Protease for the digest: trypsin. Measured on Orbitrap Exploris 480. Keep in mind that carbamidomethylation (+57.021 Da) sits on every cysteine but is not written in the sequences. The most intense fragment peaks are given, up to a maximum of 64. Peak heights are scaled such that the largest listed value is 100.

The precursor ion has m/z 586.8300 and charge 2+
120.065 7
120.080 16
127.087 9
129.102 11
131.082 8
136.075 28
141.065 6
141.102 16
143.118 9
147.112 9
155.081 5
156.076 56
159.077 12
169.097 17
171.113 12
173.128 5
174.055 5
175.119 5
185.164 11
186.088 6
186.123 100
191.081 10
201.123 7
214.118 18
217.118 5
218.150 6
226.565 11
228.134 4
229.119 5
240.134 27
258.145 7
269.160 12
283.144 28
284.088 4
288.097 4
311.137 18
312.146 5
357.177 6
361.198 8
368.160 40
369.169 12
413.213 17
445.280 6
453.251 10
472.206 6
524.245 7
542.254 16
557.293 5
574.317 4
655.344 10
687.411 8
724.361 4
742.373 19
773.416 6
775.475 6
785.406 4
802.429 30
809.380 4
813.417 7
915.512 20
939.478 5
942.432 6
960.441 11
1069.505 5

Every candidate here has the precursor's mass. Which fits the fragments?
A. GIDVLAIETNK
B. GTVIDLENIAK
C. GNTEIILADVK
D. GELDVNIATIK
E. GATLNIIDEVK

Result: B, GTVIDLENIAK. Matched b and y ions: 2 for A, 8 for B, 1 for C, 1 for D and 1 for E.

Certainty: very high
Assignments: 147.112 y1+; 218.150 y2+; 445.280 y4+; 574.317 y5+; 802.429 y7+; 915.512 y8+; 159.077 b2+; 258.145 b3+; 129.102 y1-H2O+; 201.123 y2-NH3+; 557.293 y5-NH3+; 785.406 y7-NH3+; 141.065 b2-H2O+; 240.134 b3-H2O+; 131.082 a2+